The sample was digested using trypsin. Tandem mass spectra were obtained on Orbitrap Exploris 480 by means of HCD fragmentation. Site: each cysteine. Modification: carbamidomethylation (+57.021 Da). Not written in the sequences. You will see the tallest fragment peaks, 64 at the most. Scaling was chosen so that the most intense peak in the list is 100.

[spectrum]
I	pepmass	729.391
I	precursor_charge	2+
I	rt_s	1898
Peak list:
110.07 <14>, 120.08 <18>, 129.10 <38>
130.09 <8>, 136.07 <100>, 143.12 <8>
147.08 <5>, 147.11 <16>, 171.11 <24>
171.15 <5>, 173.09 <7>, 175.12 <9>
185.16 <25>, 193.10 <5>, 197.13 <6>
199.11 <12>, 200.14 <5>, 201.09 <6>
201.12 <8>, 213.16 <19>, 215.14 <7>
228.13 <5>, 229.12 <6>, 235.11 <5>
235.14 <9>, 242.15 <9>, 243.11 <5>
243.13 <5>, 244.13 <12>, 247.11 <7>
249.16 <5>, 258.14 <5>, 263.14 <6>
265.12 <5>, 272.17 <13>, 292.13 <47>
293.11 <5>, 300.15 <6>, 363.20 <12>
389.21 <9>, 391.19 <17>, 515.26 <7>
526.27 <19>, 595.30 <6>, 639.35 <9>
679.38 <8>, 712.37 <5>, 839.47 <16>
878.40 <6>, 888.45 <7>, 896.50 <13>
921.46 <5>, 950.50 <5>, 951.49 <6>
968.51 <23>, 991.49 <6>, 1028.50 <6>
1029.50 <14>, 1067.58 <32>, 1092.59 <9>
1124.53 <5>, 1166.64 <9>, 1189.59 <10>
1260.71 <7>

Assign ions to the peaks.
147.11 [y1], 389.21 [y3], 526.27 [y4], 639.35 [y5], 839.47 [y7], 968.51 [y8], 1067.58 [y9], 1166.64 [y10], 292.13 [b3], 391.19 [b4], 129.10 [y1-H2O], 130.09 [y1-NH3], 258.14 [y2-NH3], 950.50 [y8-H2O], 951.49 [y8-NH3], 363.20 [a4], 201.12 [int SI], 229.12 [int VE], 235.11 [int AY], 235.14 [int YV-CO], 243.11 [int NQ], 263.14 [int YV], 110.07 [imm(H)], 136.07 [imm(Y)]

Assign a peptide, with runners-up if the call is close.
GAYVVESIIHNQK
Probability: 0.99

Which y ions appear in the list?
y1, y3, y4, y5, y7, y8, y9 and y10.

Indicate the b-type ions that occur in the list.
b3 and b4.